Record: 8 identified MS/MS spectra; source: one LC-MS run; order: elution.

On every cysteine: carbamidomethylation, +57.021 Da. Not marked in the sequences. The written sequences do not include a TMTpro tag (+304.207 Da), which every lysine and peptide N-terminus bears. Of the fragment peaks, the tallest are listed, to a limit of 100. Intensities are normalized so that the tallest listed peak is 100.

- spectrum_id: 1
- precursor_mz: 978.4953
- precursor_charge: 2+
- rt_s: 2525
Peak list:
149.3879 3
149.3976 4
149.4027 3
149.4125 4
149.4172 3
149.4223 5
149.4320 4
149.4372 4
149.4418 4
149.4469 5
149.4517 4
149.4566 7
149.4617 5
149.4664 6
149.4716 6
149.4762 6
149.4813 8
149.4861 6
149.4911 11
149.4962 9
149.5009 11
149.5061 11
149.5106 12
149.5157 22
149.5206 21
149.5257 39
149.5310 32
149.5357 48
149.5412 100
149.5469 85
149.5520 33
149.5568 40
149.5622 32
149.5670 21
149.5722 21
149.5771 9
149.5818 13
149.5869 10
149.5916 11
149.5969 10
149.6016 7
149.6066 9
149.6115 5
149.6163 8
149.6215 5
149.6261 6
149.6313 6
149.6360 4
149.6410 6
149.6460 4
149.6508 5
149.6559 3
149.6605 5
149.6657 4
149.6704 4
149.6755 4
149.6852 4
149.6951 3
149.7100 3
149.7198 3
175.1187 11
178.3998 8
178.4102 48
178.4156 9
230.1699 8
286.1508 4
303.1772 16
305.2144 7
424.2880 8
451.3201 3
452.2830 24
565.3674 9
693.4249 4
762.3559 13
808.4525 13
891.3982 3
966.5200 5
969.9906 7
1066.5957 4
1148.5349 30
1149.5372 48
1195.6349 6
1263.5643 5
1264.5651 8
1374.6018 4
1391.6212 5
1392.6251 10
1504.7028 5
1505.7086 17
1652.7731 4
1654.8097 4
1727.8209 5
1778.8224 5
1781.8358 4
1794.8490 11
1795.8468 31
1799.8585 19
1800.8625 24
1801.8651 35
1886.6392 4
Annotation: [(175.12, "y1 +R"), (303.18, "y2 +Q"), (762.36, "y6"), (891.40, "y7 +E"), (1148.53, "y10 +GTV"), (1263.56, "y11 +D"), (1391.62, "y12 +Q"), (1504.70, "y13 +L"), (452.28, "b1 +F"), (565.37, "b2 +L"), (693.42, "b3 +Q"), (808.45, "b4 +D"), (966.52, "b6 +GT"), (286.15, "y2-17"), (1374.60, "y12-17"), (424.29, "a1"), (305.21, "tag ion")]
Call: FLQDGTVEGCLEQR
Match confidence: fairly confident, 90%
Modifications: only the fixed ones | Molecular formula: C77[13C]7H135N21[15N]2O28S | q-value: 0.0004 | Source protein: C2 domain-containing protein 5 (C2CD5, Q86YS7) | Observed mass: 1954.976 Da

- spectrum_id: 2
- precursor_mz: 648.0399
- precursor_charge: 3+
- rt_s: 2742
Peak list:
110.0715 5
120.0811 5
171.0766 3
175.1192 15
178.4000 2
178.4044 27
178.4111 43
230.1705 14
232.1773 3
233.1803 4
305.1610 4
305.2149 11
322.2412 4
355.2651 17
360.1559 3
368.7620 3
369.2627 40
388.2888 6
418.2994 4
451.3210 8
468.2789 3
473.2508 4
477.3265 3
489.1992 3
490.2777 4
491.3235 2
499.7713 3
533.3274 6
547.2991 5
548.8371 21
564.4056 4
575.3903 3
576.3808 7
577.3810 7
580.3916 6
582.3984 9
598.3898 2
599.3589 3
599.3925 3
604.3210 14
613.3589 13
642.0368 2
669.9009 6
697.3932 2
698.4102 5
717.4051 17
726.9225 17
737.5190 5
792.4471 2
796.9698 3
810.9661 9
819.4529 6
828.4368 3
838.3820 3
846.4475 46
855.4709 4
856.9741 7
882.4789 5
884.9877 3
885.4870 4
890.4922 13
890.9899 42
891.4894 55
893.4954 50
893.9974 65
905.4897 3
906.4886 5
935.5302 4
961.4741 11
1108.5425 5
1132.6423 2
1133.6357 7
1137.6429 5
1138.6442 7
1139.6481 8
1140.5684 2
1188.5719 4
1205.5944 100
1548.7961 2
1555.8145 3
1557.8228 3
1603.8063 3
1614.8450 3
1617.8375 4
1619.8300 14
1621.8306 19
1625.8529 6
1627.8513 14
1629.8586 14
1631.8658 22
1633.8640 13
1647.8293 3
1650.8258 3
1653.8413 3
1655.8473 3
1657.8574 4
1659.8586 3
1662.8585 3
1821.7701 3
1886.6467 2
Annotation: [(175.12, "y1 +R"), (490.28, "y4 +PAF"), (547.30, "y5 +G"), (604.32, "y6 +G"), (717.41, "y7 +I"), (846.45, "y8 +E"), (961.47, "y9 +D"), (1108.54, "y10 +F"), (1205.59, "y11 +P"), (737.52, "b1 +K"), (369.26, "b1(2+)"), (491.32, "b3(2+) +PF"), (548.84, "b4(2+) +D"), (613.36, "b5(2+) +E"), (669.90, "b6(2+) +I"), (698.41, "b7(2+) +G"), (726.92, "b8(2+) +G"), (810.97, "b10(2+) +PA"), (305.16, "y2-17"), (473.25, "y4-17"), (828.44, "y8-18"), (1188.57, "y11-17"), (642.04, "precursor-18(3+)"), (360.16, "int(PFD)"), (489.20, "int(PFDE)"), (120.08, "imm. F"), (305.21, "tag ion")]
Call: KPFDEIGGPAFR
Match confidence: confident, 99%
Modifications: only the fixed ones | Molecular formula: C78[13C]14H142N18[15N]4O23 | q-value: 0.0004 | Source protein: Mitogen-activated protein kinase kinase kinase 7 (MAP3K7, O43318) | Observed mass: 1941.098 Da

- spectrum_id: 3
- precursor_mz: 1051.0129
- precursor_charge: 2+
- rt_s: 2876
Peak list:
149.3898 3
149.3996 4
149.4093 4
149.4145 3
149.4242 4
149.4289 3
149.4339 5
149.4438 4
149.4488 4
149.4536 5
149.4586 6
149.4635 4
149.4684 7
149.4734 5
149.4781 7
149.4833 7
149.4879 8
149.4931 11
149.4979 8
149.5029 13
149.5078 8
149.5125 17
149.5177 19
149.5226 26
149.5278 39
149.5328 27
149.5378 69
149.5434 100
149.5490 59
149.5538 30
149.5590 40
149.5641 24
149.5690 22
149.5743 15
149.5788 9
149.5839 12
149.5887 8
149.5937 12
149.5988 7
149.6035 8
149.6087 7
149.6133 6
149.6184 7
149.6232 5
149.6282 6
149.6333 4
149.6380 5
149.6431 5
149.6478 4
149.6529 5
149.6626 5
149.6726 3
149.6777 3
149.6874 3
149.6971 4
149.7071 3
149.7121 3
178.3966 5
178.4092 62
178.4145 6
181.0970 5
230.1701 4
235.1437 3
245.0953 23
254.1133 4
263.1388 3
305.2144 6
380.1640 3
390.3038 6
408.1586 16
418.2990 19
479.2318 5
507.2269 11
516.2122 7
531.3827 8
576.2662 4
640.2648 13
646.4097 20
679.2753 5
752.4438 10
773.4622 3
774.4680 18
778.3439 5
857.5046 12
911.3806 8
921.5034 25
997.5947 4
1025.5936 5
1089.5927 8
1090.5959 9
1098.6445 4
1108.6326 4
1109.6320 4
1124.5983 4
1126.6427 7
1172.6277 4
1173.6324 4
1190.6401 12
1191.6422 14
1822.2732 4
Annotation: [(640.26, "y5"), (911.38, "y8 +PSS"), (418.30, "b1 +I"), (531.38, "b2 +L"), (646.41, "b3 +D"), (774.47, "b4 +Q"), (921.50, "b5 +M(ox)"), (1089.59, "b7 +PA"), (1190.64, "b8 +T"), (576.27, "y5-64"), (857.50, "b5-64"), (1025.59, "b7-64"), (1126.64, "b8-64"), (1172.63, "b8-18"), (390.30, "a1"), (305.21, "tag ion"), (1090.60, "b7+i"), (1173.63, "b8-18+i"), (1191.64, "b8+i")]
Call: ILDQM(ox)PATPSSPM(ox)YVD
Match confidence: fairly confident, 90%
Modifications: oxidation on M5 and oxidation on M13 | Molecular formula: C85[13C]7H146N18[15N]2O31S2 | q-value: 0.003 | Source protein: Dual specificity mitogen-activated protein kinase kinase 4 (MAP2K4, P45985) | Observed mass: 2100.011 Da

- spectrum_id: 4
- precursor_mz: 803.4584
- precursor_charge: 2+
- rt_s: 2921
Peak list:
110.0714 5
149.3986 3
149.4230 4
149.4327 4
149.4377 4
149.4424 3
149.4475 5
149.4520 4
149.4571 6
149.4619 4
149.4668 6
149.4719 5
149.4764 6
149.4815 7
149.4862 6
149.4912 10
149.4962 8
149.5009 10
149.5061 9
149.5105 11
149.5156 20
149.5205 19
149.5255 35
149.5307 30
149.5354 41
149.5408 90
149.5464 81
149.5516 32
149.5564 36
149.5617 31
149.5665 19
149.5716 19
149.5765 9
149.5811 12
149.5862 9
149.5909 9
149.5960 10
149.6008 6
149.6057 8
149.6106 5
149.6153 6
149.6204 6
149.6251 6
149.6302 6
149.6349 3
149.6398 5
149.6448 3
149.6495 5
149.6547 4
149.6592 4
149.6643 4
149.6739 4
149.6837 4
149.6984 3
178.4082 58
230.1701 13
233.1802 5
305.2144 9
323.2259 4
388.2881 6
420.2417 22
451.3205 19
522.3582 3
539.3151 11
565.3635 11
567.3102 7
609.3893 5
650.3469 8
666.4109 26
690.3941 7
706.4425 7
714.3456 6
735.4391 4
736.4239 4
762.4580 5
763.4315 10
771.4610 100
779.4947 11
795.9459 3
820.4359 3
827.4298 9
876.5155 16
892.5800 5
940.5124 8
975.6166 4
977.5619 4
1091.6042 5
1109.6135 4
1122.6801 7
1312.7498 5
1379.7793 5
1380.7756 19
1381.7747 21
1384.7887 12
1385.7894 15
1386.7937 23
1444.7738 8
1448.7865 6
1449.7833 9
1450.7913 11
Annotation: [(451.32, "y1 +K"), (565.36, "y2 +N"), (666.41, "y3 +T"), (779.49, "y4 +I"), (892.58, "y5 +L"), (420.24, "b1 +D"), (567.31, "b2 +F"), (714.35, "b3 +M(ox)"), (827.43, "b4 +L"), (940.51, "b5 +I"), (975.62, "y6-64"), (1122.68, "y7-64"), (650.35, "b3-64"), (763.43, "b4-64"), (876.52, "b5-64"), (977.56, "b6-64"), (1091.60, "b7-64"), (539.32, "a2"), (771.46, "precursor-64(2+)"), (305.21, "tag ion")]
Call: DFM(ox)LITNK
Match confidence: fairly confident, 90%
Modifications: oxidation on M3 | Molecular formula: C60[13C]14H122N12[15N]4O20S | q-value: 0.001 | Source protein: Protein Churchill (CHURC1, Q8WUH1) | Observed mass: 1604.902 Da

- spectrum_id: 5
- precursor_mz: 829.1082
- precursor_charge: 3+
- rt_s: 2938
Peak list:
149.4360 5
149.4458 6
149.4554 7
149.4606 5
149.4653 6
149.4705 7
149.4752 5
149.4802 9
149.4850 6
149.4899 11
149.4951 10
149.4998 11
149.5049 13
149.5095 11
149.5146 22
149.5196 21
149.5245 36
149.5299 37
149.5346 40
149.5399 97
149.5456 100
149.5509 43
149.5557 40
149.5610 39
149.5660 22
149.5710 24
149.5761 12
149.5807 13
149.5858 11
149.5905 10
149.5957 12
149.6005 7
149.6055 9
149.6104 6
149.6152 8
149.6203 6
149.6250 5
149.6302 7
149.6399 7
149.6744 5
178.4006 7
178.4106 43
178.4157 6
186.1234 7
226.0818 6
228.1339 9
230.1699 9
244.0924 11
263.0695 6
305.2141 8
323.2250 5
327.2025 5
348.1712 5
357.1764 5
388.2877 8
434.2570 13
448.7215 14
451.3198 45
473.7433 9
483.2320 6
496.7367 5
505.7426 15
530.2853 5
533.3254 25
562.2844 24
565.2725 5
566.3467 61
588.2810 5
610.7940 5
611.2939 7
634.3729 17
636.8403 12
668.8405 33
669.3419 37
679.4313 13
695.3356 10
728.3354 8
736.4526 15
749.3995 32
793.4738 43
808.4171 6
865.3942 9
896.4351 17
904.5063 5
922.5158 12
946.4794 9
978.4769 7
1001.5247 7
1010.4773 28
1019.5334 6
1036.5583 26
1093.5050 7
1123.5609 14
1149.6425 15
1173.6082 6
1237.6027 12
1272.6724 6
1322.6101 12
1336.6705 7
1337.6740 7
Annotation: [(451.32, "y1 +K"), (566.35, "y2 +D"), (679.43, "y3 +I"), (736.45, "y4 +G"), (793.47, "y5 +G"), (922.52, "y6 +E"), (1036.56, "y7 +N"), (1149.64, "y8 +I"), (434.26, "b1 +E"), (533.33, "b2 +V"), (634.37, "b3 +T"), (749.40, "b4 +D"), (896.44, "b5 +M(ox)"), (1010.48, "b6 +N"), (1123.56, "b7 +L"), (1237.60, "b8 +N"), (1336.67, "b9 +V"), (904.51, "y6-18"), (1019.53, "y7-17"), (946.48, "b6-64"), (1173.61, "b8-64"), (1272.67, "b9-64"), (226.08, "int(EGG-18)"), (228.13, "int(GGI)"), (244.09, "int(EGG)"), (327.20, "int(LNV)"), (357.18, "int(INE)"), (305.21, "tag ion"), (1337.67, "b9+i")]
Call: EVTDM(ox)NLNVINEGGIDK
Match confidence: confident, 99%
Modifications: oxidation on M5 | Molecular formula: C93[13C]14H179N23[15N]4O37S | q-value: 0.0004 | Source protein: Protein Niban 2 (NIBAN2, Q96TA1) | Observed mass: 2484.303 Da

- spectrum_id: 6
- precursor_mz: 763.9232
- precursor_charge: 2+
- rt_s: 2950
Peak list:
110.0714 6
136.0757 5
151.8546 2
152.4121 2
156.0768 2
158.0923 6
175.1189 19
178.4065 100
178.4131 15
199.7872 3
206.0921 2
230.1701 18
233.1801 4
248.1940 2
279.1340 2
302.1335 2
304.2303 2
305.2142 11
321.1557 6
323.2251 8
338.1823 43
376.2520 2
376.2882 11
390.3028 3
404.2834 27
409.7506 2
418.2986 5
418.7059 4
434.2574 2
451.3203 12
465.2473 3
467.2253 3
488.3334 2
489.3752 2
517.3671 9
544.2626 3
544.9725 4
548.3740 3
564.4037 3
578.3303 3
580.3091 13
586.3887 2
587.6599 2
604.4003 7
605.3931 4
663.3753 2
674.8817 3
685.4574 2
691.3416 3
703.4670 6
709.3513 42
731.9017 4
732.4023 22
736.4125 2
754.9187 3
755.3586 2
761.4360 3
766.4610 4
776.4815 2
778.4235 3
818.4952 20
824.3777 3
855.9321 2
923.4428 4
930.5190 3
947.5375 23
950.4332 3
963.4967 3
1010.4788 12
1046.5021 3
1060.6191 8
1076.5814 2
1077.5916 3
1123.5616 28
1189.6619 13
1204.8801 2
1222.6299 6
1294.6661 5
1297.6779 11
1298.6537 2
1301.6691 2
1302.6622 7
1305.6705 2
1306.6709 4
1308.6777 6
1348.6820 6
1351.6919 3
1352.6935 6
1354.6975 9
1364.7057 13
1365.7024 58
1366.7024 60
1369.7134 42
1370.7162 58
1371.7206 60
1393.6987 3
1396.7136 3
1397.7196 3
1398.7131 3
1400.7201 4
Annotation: [(175.12, "y1 +R"), (338.18, "y2 +Y"), (467.23, "y3 +E"), (580.31, "y4 +L"), (709.35, "y5 +E"), (824.38, "y6 +D"), (923.44, "y7 +V"), (1010.48, "y8 +S"), (1123.56, "y9 +I"), (404.28, "b1 +V"), (517.37, "b2 +I"), (604.40, "b3 +S"), (703.47, "b4 +V"), (818.50, "b5 +D"), (947.54, "b6 +E"), (1060.62, "b7 +L"), (1189.66, "b8 +E"), (158.09, "y1-17"), (321.16, "y2-17"), (691.34, "y5-18"), (586.39, "b3-18"), (685.46, "b4-18"), (376.29, "a1"), (489.38, "a2"), (754.92, "precursor-18(2+)"), (302.13, "int(SVD)"), (136.08, "imm. Y"), (305.21, "tag ion")]
Call: VISVDELEYR
Match confidence: confident, 99%
Modifications: only the fixed ones | Molecular formula: C62[13C]7H112N14[15N]2O22 | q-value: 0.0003 | Source protein: Eukaryotic translation initiation factor 4E transporter (EIF4ENIF1, Q9NRA8) | Observed mass: 1525.832 Da

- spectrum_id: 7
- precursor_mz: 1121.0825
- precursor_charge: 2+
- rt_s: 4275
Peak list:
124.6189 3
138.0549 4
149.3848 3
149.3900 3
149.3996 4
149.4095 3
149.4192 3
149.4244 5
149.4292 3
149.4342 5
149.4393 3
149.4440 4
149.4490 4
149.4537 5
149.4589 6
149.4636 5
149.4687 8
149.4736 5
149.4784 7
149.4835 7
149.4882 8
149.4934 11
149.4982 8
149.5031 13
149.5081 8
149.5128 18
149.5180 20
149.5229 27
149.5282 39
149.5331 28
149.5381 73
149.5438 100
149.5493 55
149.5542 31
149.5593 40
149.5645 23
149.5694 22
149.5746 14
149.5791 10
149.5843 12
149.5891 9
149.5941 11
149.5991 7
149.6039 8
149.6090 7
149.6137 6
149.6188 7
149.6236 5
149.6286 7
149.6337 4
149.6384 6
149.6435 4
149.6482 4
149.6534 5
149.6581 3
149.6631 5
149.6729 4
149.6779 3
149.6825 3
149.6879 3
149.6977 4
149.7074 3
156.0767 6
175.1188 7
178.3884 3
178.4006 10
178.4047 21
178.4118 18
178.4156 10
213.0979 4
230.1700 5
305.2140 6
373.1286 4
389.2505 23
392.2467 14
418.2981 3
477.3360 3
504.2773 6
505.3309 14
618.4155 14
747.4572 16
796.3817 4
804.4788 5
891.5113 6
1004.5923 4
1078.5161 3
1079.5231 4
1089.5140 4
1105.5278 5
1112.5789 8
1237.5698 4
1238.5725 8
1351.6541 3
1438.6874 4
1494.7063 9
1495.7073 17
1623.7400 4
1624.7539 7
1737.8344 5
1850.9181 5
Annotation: [(175.12, "y1 +R"), (389.25, "y3 +TL"), (504.28, "y4 +D"), (796.38, "y6 +YE"), (1237.57, "y10"), (1494.71, "y13 +GSI"), (1623.74, "y14 +E"), (392.25, "b1 +S"), (505.33, "b2 +L"), (618.42, "b3 +L"), (747.46, "b4 +E"), (804.48, "b5 +G"), (891.51, "b6 +S"), (1004.59, "b7 +I"), (477.34, "a2"), (1112.58, "precursor-17(2+)"), (305.21, "tag ion"), (1624.75, "y14+i")]
Call: SLLEGSIDPTQYEDTLR
Match confidence: fairly confident, 90%
Modifications: only the fixed ones | Molecular formula: C91[13C]7H158N22[15N]2O35 | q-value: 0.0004 | Source protein: Paired amphipathic helix protein Sin3b (SIN3B, O75182) | Observed mass: 2240.150 Da

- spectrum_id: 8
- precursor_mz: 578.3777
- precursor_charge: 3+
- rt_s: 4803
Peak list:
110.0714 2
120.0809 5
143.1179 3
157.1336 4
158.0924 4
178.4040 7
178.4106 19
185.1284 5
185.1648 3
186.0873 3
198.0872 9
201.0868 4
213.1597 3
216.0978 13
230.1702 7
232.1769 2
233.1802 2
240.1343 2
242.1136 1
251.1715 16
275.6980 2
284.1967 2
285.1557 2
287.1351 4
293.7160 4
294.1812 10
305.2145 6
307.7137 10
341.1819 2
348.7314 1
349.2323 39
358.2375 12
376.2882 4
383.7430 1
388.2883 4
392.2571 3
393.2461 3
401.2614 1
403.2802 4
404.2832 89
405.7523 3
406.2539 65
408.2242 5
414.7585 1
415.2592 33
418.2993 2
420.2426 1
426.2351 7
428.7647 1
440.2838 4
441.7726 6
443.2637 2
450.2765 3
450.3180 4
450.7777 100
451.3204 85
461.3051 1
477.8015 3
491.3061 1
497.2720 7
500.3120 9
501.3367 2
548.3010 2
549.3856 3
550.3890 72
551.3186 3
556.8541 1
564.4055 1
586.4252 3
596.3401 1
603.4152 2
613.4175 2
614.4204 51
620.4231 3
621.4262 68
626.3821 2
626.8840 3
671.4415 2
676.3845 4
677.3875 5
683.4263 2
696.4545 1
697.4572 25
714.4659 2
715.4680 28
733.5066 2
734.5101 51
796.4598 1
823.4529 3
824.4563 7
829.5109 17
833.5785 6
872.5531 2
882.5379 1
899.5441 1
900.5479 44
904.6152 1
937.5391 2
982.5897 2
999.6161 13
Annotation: [(451.32, "y1 +K"), (550.39, "y2 +V"), (275.70, "y2(2+)"), (621.43, "y3 +A"), (734.51, "y4 +L"), (833.58, "y5 +V"), (904.62, "y6 +A"), (404.28, "b1 +V"), (501.34, "b2 +P"), (614.42, "b3 +L"), (715.47, "b4 +T"), (829.51, "b5 +N"), (900.55, "b6 +A"), (999.62, "b7 +V"), (603.42, "y3-18"), (697.46, "b4-18"), (882.54, "b6-18"), (982.59, "b7-17"), (376.29, "a1"), (586.43, "a3"), (872.55, "a6"), (157.13, "int(LA-28)"), (158.09, "int(NA-28)"), (185.13, "int(LA)"), (185.16, "int(VL-28)"), (186.09, "int(NA)"), (198.09, "int(TN-18)"), (213.16, "int(VL)"), (216.10, "int(TN)"), (284.20, "int(AVL)"), (285.16, "int(NAV)"), (287.14, "int(TNA)"), (426.24, "int(PLTN)"), (497.27, "int(PLTNA)"), (596.34, "int(PLTNAV)"), (305.21, "tag ion")]
Call: VPLTNAVLAVK
Match confidence: confident, 99%
Modifications: only the fixed ones | Molecular formula: C68[13C]14H143N15[15N]4O20 | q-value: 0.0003 | Source protein: Dynamin-binding protein (DNMBP, Q6XZF7) | Observed mass: 1732.111 Da

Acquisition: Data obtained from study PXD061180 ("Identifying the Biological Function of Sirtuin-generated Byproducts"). Source species: Homo sapiens. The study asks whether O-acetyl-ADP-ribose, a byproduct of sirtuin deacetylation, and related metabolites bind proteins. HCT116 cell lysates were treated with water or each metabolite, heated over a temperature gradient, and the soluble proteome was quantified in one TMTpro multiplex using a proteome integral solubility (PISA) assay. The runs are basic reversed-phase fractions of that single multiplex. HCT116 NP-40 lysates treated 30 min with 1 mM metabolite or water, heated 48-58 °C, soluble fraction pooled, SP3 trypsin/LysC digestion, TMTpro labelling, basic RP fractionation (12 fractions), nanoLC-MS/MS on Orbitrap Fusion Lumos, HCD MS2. Sample details: strain: HCT116; material: cell lysate; extract: soluble fraction after 48-58 °C heat gradient; multiplexed treatments: water control, O-acetyl-ADP-ribose, ADP-ribose, nicotinamide, NAD, AMP (1 mM each). Enzyme used for proteolysis: trypsin. Instrument used: Orbitrap Fusion Lumos. Fragmentation used: HCD.